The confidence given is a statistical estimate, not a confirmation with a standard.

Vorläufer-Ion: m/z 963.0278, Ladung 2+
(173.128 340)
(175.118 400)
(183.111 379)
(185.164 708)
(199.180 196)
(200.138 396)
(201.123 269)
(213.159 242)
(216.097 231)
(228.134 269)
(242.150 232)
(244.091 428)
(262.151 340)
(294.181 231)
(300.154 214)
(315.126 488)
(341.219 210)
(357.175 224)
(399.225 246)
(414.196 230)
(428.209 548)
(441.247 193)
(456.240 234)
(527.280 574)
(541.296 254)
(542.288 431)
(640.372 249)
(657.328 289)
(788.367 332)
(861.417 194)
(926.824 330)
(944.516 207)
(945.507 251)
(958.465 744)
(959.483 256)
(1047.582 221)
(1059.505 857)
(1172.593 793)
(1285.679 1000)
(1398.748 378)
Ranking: {"VIQDAILLTGIMDTFFK": "99%"}
Molecular formula: C90H145N19O25S
Calculated monoisotopic mass: 1924.0380 Da
Matched intensity: 67%
From protein: Disintegrin and metalloproteinase domain-containing protein 30 (ADAM30, A0A8U0N7Z4)
Measured neutral mass: 1924.041 Da
Labelled peaks: 185.164 a2, 213.159 b2, 216.097 int(QD-CO), 242.150 int(IQ), 244.091 int(QD), 294.181 y2, 300.154 int(DAI), 315.126 int(QDA), 341.219 b3, 357.175 int(IQD), 428.209 int(IQDA), 441.247 y3, 456.240 b4, 527.280 b5, 542.288 y4, 640.372 b6, 657.328 y5, 788.367 y6, 958.465 y8, 1059.505 y9, 1172.593 y10, 1285.679 y11, 1398.748 y12

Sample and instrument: Organism of origin: Mustela nigripes. Semen pellets lysed in RIPA buffer with protease/phosphatase inhibitors; S-Trap tryptic digestion; C18 nanoLC (60 min) on Orbitrap Exploris 480, data-dependent top-30 HCD acquisition; label-free quantification with MSFragger/IonQuant. The sample: material: semen (pooled by diet group); method: C18 nanoLC 60 min, Orbitrap Exploris 480, data-dependent acquisition. Enzymatic digestion was performed using trypsin.